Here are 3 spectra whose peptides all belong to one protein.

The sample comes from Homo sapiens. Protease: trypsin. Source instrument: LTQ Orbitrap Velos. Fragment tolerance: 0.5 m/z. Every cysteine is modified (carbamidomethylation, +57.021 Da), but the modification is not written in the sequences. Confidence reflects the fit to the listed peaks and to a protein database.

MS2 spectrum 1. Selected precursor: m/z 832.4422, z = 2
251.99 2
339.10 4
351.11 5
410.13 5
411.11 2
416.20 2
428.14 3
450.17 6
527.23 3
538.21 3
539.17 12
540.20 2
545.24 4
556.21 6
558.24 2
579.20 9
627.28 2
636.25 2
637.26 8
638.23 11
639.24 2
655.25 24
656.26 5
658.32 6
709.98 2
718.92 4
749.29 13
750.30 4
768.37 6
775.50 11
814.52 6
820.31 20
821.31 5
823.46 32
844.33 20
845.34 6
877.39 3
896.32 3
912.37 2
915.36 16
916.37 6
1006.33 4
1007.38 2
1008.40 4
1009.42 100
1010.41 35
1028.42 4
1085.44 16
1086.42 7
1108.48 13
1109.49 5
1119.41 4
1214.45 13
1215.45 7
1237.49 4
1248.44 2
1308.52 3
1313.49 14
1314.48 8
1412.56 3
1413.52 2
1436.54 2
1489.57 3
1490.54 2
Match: QVQAEVPGSPIFVMR(+6)
Probability correct: 90%
Identified fragments: b_3-NH3+ = 339.10, b_4-NH3+ = 410.13, y_7++ = 428.14, b_5-H2O+ = 538.21, b_5-NH3+ = 539.17, b_5+ = 556.21, y_4+ = 558.24, a_6+ = 627.28, b_6-H2O+ = 637.26, b_6-NH3+ = 638.23, b_6-NH3+ iso1 = 639.24, b_6+ = 655.25, b_6+ iso1 = 656.26, y_13++ = 718.92, y_6+ = 768.37, p-H2O++ = 823.46, b_9+ = 896.32, y_8+ = 912.37, y_9+ = 1009.42, y_9+ iso1 = 1010.41, y_10+ = 1108.48, y_10+ iso1 = 1109.49, y_11+ = 1237.49, y_12+ = 1308.52, y_13+ = 1436.54

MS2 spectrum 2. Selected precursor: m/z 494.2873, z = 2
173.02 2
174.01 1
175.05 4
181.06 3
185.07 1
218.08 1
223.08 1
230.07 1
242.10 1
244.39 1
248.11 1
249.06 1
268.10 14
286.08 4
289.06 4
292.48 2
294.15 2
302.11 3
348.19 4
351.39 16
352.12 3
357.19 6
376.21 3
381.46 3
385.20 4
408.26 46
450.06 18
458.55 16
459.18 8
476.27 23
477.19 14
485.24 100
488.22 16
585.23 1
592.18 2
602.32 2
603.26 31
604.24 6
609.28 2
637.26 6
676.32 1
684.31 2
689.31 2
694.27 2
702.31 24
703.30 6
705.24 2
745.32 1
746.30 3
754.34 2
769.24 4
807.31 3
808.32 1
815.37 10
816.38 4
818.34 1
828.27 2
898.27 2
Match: ATLVDHGIR(+6)
Probability correct: 99%
Identified fragments: y_1+ = 181.06, b_3-H2O+ = 268.10, b_3+ = 286.08, y_5++ = 302.11, y_6++ or y_3+ = 351.39, a_4+ = 357.19, b_4+ = 385.20, y_7++ = 408.26, y_8++ = 458.55, p-H2O++ = 485.24, y_4+ = 488.22, y_5+ = 603.26, y_5+ iso1 = 604.24, b_6+ = 637.26, b_7+ = 694.27, y_6+ = 702.31, y_6+ iso1 = 703.30, b_8+ = 807.31, b_8+ iso1 = 808.32, y_7+ = 815.37, y_7+ iso1 = 816.38

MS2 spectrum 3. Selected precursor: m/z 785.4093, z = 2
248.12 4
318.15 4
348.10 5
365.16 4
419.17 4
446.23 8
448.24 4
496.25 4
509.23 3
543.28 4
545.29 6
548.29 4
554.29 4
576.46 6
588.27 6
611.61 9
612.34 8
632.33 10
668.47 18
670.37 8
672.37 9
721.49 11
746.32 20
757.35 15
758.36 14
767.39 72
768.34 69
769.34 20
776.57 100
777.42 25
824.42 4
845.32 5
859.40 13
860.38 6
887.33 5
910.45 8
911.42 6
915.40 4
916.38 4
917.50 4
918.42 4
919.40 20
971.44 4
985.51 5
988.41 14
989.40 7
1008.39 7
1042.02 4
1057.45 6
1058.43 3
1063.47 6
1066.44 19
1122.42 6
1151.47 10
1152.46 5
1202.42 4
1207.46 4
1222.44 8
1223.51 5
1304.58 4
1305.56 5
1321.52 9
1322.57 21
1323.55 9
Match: AYIAYELNSVQHR(+6)
Probability correct: 99%
Identified fragments: y_2+ = 318.15, b_3+ = 348.10, b_4+ = 419.17, y_3+ = 446.23, y_4+ = 545.29, a_5+ = 554.29, y_10++ = 611.61, y_5+ = 632.33, y_11++ = 668.47, y_6+ = 746.32, p-H2O++ = 776.57, b_7+ = 824.42, y_7+ = 859.40, y_7+ iso1 = 860.38, a_8+ = 910.45, y_8-NH3+ = 971.44, y_8+ = 988.41, y_8+ iso1 = 989.40, b_9-NH3+ = 1008.39, y_9+ = 1151.47, y_9+ iso1 = 1152.46, y_10+ = 1222.44, y_10+ iso1 = 1223.51

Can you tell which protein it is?
Acetyl-CoA carboxylase 1 (ACACA, Q13085).